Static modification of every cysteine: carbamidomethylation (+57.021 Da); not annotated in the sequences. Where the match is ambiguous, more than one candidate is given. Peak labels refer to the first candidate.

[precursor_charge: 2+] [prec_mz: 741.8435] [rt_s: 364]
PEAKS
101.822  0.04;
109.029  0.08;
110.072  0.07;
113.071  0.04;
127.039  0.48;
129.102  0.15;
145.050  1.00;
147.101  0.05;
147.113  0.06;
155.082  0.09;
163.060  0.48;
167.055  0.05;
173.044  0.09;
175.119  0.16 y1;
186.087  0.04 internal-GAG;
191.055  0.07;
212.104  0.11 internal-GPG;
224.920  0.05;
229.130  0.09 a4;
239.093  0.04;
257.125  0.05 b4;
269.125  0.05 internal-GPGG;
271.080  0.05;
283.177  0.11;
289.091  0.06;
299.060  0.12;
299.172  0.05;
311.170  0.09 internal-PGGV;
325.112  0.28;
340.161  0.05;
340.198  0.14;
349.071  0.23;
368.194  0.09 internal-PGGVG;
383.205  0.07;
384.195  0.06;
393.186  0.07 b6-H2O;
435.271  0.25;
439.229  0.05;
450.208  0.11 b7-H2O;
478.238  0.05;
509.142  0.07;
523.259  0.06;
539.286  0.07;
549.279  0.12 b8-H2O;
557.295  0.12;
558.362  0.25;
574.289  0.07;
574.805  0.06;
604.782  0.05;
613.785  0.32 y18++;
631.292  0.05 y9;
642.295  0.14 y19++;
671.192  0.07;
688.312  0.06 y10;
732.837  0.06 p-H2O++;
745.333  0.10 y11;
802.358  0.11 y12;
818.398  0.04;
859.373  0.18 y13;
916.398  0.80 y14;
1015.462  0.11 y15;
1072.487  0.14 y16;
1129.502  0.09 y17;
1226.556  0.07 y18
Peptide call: AGAGPGGVGGGGGGGGGGGGGR (prob. 0.99)
PTMs: none | Mass error: +0.3 ppm | Explained intensity: 38% | Backbone bonds with an ion: 12 of 21 | Taxon: Chlamydomonas reinhardtii | Precursor neutral mass: 1481.672 Da | Order taken from the database: A1-A3

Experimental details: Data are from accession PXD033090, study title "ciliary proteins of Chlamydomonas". Sample: Chlamydomonas reinhardtii. Recorded for this sample: strain: 21gr (CC-1690, mt+); genotype: wild type; material: cilia. Enzyme: trypsin. Instrument: Q Exactive HF (fragmentation by HCD).